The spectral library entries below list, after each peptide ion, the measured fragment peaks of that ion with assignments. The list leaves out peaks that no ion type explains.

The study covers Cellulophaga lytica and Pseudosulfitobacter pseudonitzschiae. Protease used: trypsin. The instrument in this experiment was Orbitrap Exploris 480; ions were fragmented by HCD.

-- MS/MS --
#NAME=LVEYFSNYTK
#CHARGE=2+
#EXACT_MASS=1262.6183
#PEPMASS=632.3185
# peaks
(185.165,100) <a2>
(1051.474,86) <y8>
(129.102,48) <y1-18>
(922.433,42) <y7>
(213.160,42) <b2>
(759.369,34) <y6>
(612.300,27) <y5>
(120.081,20) <F immonium>
(136.076,16) <Y immonium>
(1033.465,13) <y8-18>
(342.202,12) <b3>
(1150.544,12) <y9>
(411.225,10) <y3>
(525.267,9) <y4>
(229.118,9) <internal VE>
(265.120,7) <internal YT>
(201.124,7) <internal VE-28>
(147.112,6) <y1>
(101.107,6) <K immonium>
(247.108,5) <internal YT-18>
(248.161,5) <y2>
(235.109,5) <internal FS>
(293.115,4) <internal EY>
(595.273,3) <y5-17>
(380.189,3) <y6^2>
Conf.: 99%

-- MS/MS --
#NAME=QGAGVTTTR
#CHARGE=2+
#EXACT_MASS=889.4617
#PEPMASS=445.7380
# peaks
(436.733,100) <parent-18^2>
(478.262,75) <y4>
(634.352,27) <y6>
(705.389,22) <y7>
(297.119,18) <b4-17>
(762.414,13) <y8>
(377.215,12) <y3>
(577.331,11) <y5>
(240.098,9) <b3-17>
(175.119,8) <y1>
(168.077,7) <b2-18>
(186.088,6) <b2>
(101.071,6) <a1>
(201.123,6) <internal VT>
(276.167,4) <y2>
(257.125,3) <b3>
(396.192,3) <b5-17>
(308.676,3) <y6-18^2>
(169.061,3) <b2-17>
(158.093,3) <a2>
(239.114,3) <b3-18>
(395.206,3) <b5-18>
(616.342,2) <y6-18>
(296.136,2) <b4-18>
(129.065,2) <internal GA>
(497.240,2) <b6-17>
(183.113,2) <internal VT-18>
(461.234,2) <y4-17>
(259.142,2) <y2-17>
(173.129,2) <internal VT-28>
Conf.: 99%

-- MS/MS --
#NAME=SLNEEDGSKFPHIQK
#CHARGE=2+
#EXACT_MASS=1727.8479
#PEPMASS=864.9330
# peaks
(622.367,100) <y5>
(764.873,74) <y13^2>
(1041.583,59) <y9>
(1107.493,45) <b10>
(1156.614,45) <y10>
(855.929,42) <parent-18^2>
(173.129,42) <a2>
(275.171,40) <y2>
(769.440,40) <y6>
(671.311,38) <b12^2>
(258.144,35) <y2-17>
(1285.657,35) <y11>
(388.255,33) <y3>
(791.879,32) <b14^2>
(1454.687,29) <b13>
(244.093,24) <internal NE>
(257.161,23) <y2-18>
(201.123,23) <b2>
(315.166,21) <b3>
(1341.612,19) <b12>
(444.210,18) <b4>
(129.103,15) <y1-18>
(1414.698,15) <y12>
(525.316,15) <y4>
(756.358,13) <y13-17^2>
(897.531,13) <y7>
(147.113,13) <y1>
(1528.749,12) <y13>
(707.854,12) <y12^2>
(1089.482,12) <b10-18>
(643.330,12) <y11^2>
(821.417,12) <y14^2>
(984.558,11) <y8>
(373.135,10) <internal NEE>
(688.284,10) <b6>
(960.432,10) <b9>
(242.150,10) <internal IQ>
Conf.: 99%

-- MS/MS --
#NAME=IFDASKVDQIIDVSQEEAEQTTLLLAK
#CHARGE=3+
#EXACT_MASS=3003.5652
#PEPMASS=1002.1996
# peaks
(1345.717,100) <b12>
(200.139,89) <y2-18>
(1087.625,78) <y10>
(1117.585,73) <b10>
(1216.676,70) <y11>
(1004.507,64) <b9>
(1089.589,63) <a10>
(331.233,60) <y3>
(673.352,59) <b12^2>
(218.150,58) <y2>
(233.165,53) <a2>
(1016.606,50) <y9>
(1230.668,50) <b11>
(147.112,47) <y1>
(887.561,47) <y8>
(759.499,46) <y7>
(129.102,39) <y1-18>
(261.160,36) <b2>
(1560.792,35) <y14>
(444.323,33) <y4>
(1444.789,32) <b13>
(343.162,32) <internal VDQ>
(658.451,31) <y6>
(761.416,27) <b7>
(502.757,25) <b9^2>
(120.081,25) <F immonium>
(345.140,24) <internal SQE>
(130.087,22) <y1-17>
(376.187,22) <b3>
(766.400,21) <b14^2>
Conf.: 99%

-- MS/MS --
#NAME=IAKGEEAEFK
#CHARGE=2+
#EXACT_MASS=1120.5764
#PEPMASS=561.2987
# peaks
(809.368,100) <y7>
(129.102,90) <y1-18>
(469.236,86) <y8^2>
(504.754,56) <y9^2>
(937.464,45) <y8>
(294.181,34) <y2>
(1008.502,26) <y9>
(157.134,21) <a2>
(147.113,21) <y1>
(200.139,18) <internal AK>
(460.723,14) <y8-17^2>
(185.129,12) <b2>
(828.411,11) <b8>
(120.081,10) <F immonium>
(130.086,10) <y1-17>
(752.346,9) <y6>
(623.305,8) <y5>
(494.263,8) <y4>
(552.779,7) <parent-17^2>
(276.170,5) <y2-18>
(405.216,5) <y3-18>
(975.484,5) <b9>
(552.289,4) <parent-18^2>
(102.055,3) <E immonium>
Conf.: 99%

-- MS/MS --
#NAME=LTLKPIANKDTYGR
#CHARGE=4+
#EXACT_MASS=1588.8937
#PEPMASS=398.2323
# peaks
(567.799,100) <y10^2>
(187.144,49) <a2>
(611.278,38) <y5>
(496.252,29) <y4>
(631.847,28) <y11^2>
(924.456,27) <y8>
(183.149,21) <internal PI-28>
(492.944,18) <y13^3>
(462.731,17) <y8^2>
(559.287,15) <y10-17^2>
(197.129,14) <b2-18>
(519.272,14) <y9^2>
(215.139,12) <b2>
(853.416,10) <y7>
(211.144,10) <internal PI>
(395.204,10) <y3>
(739.373,9) <y6>
(175.120,9) <y1>
(623.337,9) <y11-17^2>
(136.075,8) <Y immonium>
(378.866,8) <y10^3>
(421.566,8) <y11^3>
(242.185,7) <internal LK>
(370.193,7) <y6^2>
(1037.534,6) <y9>
(558.798,6) <y10-18^2>
(427.213,5) <y7^2>
(232.141,5) <y2>
(907.428,4) <y8-17>
(282.183,4) <internal PIA>
(622.842,4) <y11-18^2>
(1134.594,4) <y10>
(639.347,4) <internal PIANKD>
(454.222,4) <y8-17^2>
(536.348,3) <b5-17>
Conf.: 99%